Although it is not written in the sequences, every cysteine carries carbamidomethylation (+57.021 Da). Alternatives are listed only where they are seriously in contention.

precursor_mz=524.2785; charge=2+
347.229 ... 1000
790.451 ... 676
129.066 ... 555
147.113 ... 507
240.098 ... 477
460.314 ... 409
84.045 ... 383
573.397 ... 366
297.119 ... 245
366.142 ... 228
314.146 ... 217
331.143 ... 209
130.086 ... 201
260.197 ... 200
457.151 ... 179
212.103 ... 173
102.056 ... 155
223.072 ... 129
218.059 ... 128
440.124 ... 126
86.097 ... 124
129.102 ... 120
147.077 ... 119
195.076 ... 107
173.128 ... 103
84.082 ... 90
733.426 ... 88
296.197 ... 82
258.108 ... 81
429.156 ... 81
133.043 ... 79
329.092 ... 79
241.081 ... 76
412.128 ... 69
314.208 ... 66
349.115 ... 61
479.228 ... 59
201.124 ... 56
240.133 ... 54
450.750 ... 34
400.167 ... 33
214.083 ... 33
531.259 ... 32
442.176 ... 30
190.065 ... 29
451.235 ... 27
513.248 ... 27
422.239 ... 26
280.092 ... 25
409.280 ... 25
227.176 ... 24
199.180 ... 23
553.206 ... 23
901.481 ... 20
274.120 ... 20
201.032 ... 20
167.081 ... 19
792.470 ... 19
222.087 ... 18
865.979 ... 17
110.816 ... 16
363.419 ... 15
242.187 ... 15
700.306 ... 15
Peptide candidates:
* EQGCLISIK, probability 0.99
Formula: C44H78N12O15S
Share of listed intensity explained: 72%
Backbone bonds with an ion: 7 of 8
Neutral mass: 1046.542 Da
Stretches of unproven order: E1-Q2
Ions assigned:
  147.113 y1
  260.197 y2
  347.229 y3
  460.314 y4
  573.397 y5
  733.426 y6
  790.451 y7
  258.108 b2
  129.102 y1-H2O
  130.086 y1-NH3
  242.187 y2-H2O
  901.481 y8-NH3
  450.750 y8-H2O++
  240.098 b2-H2O
  241.081 b2-NH3
  297.119 b3-H2O
  457.151 b4-H2O
  102.056 a1
  173.128 int IS-CO
  190.065 int GC-CO
  199.180 int LI-CO
  201.124 int IS
  218.059 int GC
  227.176 int LI
  274.120 int CL
  296.197 int LIS-H2O
  314.208 int LIS
  331.143 int GCL
  84.045 imm E-H2O
  84.082 imm K-NH3
  86.097 imm L/I
  133.043 imm C(cam)

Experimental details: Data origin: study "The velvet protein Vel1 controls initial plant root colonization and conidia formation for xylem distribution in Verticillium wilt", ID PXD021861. Source species: Verticillium dahliae JR2. Sample details: strain: JR2; material: mycelium; medium: potato dextrose medium; time: 72 h growth; extract: GFP-Trap affinity pull-down. Proteins were proteolysed with trypsin. Tandem mass spectra were obtained on Q Exactive HF. Fragment m/z values are singly charged equivalents where a charge could be assigned, and as recorded otherwise.